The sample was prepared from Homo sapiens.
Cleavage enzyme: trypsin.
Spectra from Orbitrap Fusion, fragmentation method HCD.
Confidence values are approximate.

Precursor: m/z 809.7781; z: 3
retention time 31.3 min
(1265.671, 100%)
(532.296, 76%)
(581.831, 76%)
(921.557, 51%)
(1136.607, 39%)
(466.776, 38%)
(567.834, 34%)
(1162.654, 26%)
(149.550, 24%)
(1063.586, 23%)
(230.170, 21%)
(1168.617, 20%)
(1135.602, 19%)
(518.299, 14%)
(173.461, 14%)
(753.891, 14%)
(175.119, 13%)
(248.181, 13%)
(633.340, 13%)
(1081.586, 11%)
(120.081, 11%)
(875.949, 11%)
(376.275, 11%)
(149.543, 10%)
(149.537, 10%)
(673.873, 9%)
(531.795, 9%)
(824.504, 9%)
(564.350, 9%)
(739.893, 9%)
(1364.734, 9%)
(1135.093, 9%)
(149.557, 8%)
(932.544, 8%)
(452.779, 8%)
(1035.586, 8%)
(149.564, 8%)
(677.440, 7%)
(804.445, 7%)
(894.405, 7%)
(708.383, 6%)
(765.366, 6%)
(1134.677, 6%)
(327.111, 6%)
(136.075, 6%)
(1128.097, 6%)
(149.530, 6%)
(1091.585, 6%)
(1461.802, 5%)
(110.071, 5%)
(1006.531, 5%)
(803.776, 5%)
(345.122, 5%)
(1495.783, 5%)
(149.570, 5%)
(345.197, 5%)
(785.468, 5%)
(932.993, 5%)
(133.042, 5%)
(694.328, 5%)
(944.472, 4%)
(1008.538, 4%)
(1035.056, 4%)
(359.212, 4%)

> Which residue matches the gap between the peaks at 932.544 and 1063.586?
It works out to 131.042, which fits methionine (M) (residue mass 131.040).

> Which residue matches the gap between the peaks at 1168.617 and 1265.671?
Measured gap 97.054 versus residue mass 97.053: a match to proline (P).

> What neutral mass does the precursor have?
It comes to 2426.312 Da, via (m/z − 1.00728) × 3.

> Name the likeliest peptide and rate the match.
[TMT6plex]-EK[TMT6plex]SEMVPSC[Carbamidomethyl]PFIYIIR
Confidence: 0.99

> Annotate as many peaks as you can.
{"y1": 175.119, "y4": 564.350, "y5": 677.440, "y6": 824.504, "y7": 921.557, "y8": 1081.586, "y9": 1168.617, "y10": 1265.671, "y10(2+)": 633.340, "y11": 1364.734, "y12": 1495.783, "y15(2+)": 1035.056, "b1": 359.212, "b4": 932.544, "b4(2+)": 466.776, "b5": 1063.586, "b5(2+)": 532.296, "b6": 1162.654, "b6(2+)": 581.831, "b8(2+)": 673.873, "b9(2+)": 753.891, "b11(2+)": 875.949, "a5": 1035.586, "precursor-H2O(3+)": 803.776, "internal-PSC[Carbamidomethyl]-H2O": 327.111, "internal-PSC[Carbamidomethyl]": 345.122, "Imm-F": 120.081, "Imm-C(cam)": 133.042, "Imm-Y": 136.075, "cleaved tag": 230.170}

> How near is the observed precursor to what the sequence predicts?
The theoretical value, m/z 809.7775, yields a relative error of +0.7 ppm.

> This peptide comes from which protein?
Nuclear pore complex protein Nup85 (NUP85, Q9BW27), residues 43 to 58.

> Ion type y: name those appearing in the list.
y1, y4, y5, y6, y7, y8, y9, y10, y11, y12 and y15.